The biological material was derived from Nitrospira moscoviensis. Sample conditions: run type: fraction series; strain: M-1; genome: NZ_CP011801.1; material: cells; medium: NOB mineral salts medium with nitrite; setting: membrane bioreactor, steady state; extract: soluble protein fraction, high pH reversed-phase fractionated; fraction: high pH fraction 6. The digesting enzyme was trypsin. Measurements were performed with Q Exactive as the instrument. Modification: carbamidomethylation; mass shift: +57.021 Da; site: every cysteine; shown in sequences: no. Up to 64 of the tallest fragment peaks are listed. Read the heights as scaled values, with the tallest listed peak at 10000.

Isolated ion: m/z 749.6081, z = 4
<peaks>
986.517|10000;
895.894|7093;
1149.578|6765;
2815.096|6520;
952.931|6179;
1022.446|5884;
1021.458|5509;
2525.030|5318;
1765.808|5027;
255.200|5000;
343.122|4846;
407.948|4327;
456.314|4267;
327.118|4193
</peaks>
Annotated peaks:
343.122,b4-H2O
895.894,y15²⁺
952.931,y16²⁺
986.517,y8
1021.458,y17²⁺
1149.578,y9
Peptide matches:
1) DSGTIKPAAIHNGEGTCHYFHQTINAR - about even, 60%